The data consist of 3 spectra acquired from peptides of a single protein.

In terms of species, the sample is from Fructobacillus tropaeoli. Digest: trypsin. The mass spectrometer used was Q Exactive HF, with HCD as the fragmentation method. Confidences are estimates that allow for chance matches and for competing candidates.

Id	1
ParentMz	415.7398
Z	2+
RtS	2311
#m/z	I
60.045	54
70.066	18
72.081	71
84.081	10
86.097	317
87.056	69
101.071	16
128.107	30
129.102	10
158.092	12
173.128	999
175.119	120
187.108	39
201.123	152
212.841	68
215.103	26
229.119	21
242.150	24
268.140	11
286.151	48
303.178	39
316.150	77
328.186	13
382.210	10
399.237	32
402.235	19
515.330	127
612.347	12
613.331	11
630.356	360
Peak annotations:
- y(1), 175.119
- y(2), 303.178
- y(4), 515.330
- y(5), 630.356
- b(2), 201.123
- b(3), 316.150
- y(1)-NH3, 158.092
- y(2)-NH3, 286.151
- y(3)-NH3, 399.237
- y(5)-H2O, 612.347
- y(5)-NH3, 613.331
- a(1), 60.045
- a(2), 173.128
- int DV-CO, 187.108
- int DV, 215.103
- int LD, 229.119
- int LQ, 242.150
- int LDV, 328.186
- imm(V), 72.081
- imm(L/I), 86.097
- imm(Q), 101.071
First choice: SLDVLQR
P(correct): 0.99

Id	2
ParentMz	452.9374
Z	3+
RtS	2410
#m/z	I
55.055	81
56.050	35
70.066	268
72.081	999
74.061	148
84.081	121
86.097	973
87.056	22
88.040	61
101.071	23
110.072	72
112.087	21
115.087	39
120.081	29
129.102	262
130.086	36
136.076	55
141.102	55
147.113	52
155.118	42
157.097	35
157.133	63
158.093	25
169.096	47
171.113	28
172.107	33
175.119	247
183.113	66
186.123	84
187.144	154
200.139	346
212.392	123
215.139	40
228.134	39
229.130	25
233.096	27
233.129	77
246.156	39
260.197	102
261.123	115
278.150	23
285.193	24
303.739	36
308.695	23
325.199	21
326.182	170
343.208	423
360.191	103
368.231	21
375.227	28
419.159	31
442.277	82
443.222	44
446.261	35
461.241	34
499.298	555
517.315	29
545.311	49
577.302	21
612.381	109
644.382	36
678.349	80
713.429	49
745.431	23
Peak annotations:
- y(1), 175.119
- y(2), 246.156
- y(3), 343.208
- y(3)++, 172.107
- y(4), 442.277
- y(5), 499.298
- y(6), 612.381
- y(7), 713.429
- b(2), 157.097
- b(3), 285.193
- b(5), 545.311
- b(6), 644.382
- b(7), 745.431
- y(1)-NH3, 158.093
- y(2)-NH3, 229.130
- y(3)-H2O, 325.199
- y(3)-NH3, 326.182
- b(4)-NH3++, 183.113
- a(2), 129.102
- a(5), 517.315
- int PA-CO, 141.102
- int PA, 169.096
- int LG, 171.113
- int GK, 186.123
- int TL-CO, 187.144
- int TL, 215.139
- int PY-CO, 233.129
- int PY, 261.123
- int PYV, 360.191
- int PYVT, 461.241
- imm(P), 70.066
- imm(V), 72.081
- imm(T), 74.061
- imm(K-NH3), 84.081
- imm(L/I), 86.097
- imm(R-NH3), 112.087
- imm(Y), 136.076
First choice: VGKPYVTLGVPAR
P(correct): 0.99
Probably mixed in: NITMADLK, 2+, precursor 453.24. Ions: y(1) 147.113, b(2) 228.134, y(2) 260.197, y(3) 375.227, y(4) 446.261, y(5) 577.302, y(6) 678.349

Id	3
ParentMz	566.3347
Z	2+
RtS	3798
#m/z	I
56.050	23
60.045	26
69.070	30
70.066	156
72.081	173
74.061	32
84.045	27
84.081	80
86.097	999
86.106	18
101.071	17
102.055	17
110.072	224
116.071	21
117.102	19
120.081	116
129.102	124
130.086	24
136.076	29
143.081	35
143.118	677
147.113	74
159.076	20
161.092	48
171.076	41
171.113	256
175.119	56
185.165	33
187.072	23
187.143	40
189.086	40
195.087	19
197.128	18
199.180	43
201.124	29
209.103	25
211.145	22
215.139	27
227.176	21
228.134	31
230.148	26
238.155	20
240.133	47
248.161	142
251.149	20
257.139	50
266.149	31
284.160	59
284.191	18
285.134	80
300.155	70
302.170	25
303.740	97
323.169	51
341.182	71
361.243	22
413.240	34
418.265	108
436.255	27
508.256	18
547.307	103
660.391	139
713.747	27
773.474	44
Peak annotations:
- y(1), 147.113
- y(2), 248.161
- y(3), 361.243
- y(4), 418.265
- y(5), 547.307
- y(6), 660.391
- y(7), 773.474
- b(2), 171.113
- y(1)-H2O, 129.102
- y(1)-NH3, 130.086
- b(3)-H2O, 240.133
- b(4)-H2O, 341.182
- a(2), 143.118
- a(3), 230.148
- int EG-CO, 159.076
- int ST-CO, 161.092
- int ST-H2O, 171.076
- int EG, 187.072
- int TL-CO, 187.143
- int ST, 189.086
- int TL-H2O, 197.128
- int LI-CO, 199.180
- int LS, 201.124
- int TL, 215.139
- int LI, 227.176
- int LST-H2O, 284.160
- int IEG, 300.155
- int LST, 302.170
- int LIEG, 413.240
- imm(S), 60.045
- imm(T), 74.061
- imm(E-H2O), 84.045
- imm(K-NH3), 84.081
- imm(L/I), 86.097
- imm(E), 102.055
First choice: GLSTLIEGITK
P(correct): 0.99

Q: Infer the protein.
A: Cell shape-determining protein MreB (mreB, A0ABM9MQR5).

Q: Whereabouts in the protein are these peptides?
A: VGKPYVTLGVPAR (96-108), GLSTLIEGITK (295-305), SLDVLQR (328-334).

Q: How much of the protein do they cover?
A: The sequence coverage is 31 of 335 residues, equal to 9%.